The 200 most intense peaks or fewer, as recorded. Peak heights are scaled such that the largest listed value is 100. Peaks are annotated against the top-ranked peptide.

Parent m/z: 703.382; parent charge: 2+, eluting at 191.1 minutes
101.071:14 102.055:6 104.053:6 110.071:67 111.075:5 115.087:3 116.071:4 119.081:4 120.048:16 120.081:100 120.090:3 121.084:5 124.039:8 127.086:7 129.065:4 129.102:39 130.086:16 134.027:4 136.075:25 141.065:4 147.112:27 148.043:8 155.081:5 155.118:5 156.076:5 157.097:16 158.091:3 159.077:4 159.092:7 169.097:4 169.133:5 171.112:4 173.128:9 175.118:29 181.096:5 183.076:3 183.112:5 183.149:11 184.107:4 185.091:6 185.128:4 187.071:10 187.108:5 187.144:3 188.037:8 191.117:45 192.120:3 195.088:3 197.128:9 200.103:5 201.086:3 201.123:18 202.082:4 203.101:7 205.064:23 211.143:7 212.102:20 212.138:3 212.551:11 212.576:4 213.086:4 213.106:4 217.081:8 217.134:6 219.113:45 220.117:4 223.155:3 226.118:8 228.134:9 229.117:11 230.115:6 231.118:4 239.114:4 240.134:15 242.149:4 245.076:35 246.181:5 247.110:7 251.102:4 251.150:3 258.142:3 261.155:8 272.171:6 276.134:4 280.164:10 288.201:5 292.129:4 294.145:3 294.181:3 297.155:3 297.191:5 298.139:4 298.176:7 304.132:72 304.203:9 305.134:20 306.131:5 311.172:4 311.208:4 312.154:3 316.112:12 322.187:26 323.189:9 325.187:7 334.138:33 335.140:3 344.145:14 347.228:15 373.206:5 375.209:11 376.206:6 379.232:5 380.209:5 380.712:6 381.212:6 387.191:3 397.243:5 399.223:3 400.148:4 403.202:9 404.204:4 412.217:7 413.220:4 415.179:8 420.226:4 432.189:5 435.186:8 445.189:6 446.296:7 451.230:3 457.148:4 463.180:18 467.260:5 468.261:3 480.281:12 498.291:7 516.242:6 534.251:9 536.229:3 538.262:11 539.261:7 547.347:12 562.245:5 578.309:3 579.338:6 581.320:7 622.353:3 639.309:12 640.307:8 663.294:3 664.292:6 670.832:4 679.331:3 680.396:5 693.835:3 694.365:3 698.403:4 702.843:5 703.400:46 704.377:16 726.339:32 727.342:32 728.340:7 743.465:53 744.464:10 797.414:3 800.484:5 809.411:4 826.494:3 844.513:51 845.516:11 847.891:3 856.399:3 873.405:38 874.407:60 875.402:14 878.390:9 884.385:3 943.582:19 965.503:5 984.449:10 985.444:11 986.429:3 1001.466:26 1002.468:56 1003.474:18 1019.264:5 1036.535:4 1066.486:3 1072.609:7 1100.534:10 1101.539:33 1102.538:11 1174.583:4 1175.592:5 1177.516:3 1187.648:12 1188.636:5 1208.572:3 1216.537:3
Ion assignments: 147.11: y1 +K | 246.18: y2 +V | 347.23: y3 +T | 446.30: y4 +V | 547.35: y5 +T | 743.47: y7 +PV | 844.51: y8 +T | 943.58: y9 +V | 1187.65: y11 +DE | 219.11: b2 +FA | 334.14: b3 +D | 463.18: b4 +E | 562.25: b5 +V | 663.29: b6 +T | 129.10: y1-H2O | 130.09: y1-NH3 | 826.49: y8-H2O | 191.12: a2 | 435.19: a4 | 534.25: a5 | 280.16: int(VTP-H2O) | 298.18: int(VTP) | 316.11: int(ADE) | 344.15: int(DEV) | 397.24: int(VTPV) | 399.22: int(TPVT) | 415.18: int(ADEV) | 445.19: int(DEVT) | 498.29: int(PVTVT) | 102.06: Imm-E | 120.08: Imm-F | 121.08: Imm-F iso1 | 192.12: a2 iso1 | 220.12: b2 iso1 | 335.14: b3 iso1 | 744.46: y7 iso1 | 845.52: y8 iso1
Plausible peptides: {"FADEVTPVTVTVK": "secure"}
PTMs: none | Calculated mass: 1404.7500 Da | Explained intensity: 30% | Bond coverage: 10 of 12 | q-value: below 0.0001 | Order not shown by the fragments: F1-A2, P7-V8
Probable second peptide in the scan: VGM[Oxidation]VQFSTSEFR, 2+, precursor 702.33. Ions: 157.10: b2 | 175.12: y1 | 304.13: b3 | 322.19: y2 | 403.20: b4 | 451.23: y3 | 538.26: y4 | 639.31: y5 | 726.34: y6 | 873.41: y7 | 1001.47: y8 | 1100.53: y9

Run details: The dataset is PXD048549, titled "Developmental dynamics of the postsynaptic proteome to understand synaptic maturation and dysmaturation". Species listed for the study: Callithrix jacchus and Mus musculus. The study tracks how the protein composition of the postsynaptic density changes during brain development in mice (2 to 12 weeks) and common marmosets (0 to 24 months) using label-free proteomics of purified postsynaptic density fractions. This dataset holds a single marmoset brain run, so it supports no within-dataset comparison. Sample conditions: health: normal; time: adult; extract: postsynaptic density fraction. The digest was prepared with trypsin. Instrument and fragmentation method: Q Exactive HF-X, HCD.